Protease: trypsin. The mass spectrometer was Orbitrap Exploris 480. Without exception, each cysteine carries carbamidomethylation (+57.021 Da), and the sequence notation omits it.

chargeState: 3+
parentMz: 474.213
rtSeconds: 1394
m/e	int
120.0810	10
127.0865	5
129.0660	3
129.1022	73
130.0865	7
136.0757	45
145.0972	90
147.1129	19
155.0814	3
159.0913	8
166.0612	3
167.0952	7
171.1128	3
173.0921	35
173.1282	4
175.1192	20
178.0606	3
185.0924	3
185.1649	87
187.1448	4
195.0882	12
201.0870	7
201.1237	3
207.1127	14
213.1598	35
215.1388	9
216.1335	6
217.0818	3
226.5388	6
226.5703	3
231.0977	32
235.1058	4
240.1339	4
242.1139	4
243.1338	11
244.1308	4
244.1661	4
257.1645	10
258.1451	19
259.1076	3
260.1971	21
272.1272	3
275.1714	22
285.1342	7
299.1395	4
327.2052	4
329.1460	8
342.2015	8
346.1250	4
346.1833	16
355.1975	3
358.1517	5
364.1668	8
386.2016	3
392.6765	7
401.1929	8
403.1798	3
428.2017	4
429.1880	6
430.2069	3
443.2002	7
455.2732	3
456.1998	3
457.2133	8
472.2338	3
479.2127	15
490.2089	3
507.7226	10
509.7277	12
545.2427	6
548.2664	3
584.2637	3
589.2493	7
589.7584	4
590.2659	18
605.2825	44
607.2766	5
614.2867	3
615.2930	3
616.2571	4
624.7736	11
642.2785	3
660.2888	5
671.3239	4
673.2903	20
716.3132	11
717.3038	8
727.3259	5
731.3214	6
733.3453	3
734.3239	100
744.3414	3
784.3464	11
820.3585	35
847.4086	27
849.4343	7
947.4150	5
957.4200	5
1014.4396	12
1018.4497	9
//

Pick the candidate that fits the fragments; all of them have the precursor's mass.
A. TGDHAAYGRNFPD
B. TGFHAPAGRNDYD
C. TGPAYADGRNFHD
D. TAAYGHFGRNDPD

(D)

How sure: 99%
Marked peaks: y_2 (231.0977), y_3 (346.1250), y_6 (673.2903), y_7 (820.3585), y_8 (957.4200), y_8(2+) (479.2127), y_9 (1014.4396), y_9(2+) (507.7226), y_10(2+) (589.2493), y_11(2+) (624.7736), y_12(2+) (660.2888), b_2 (173.0921), b_3 (244.1308), b_2-18 (155.0814), b_9-18(2+) (472.2338), a_2 (145.0972), a_3 (216.1335), internal-YGH (358.1517), internal-AYGH (429.1880), internal-GRND (443.2002), imm F (120.0810), imm Y (136.0757)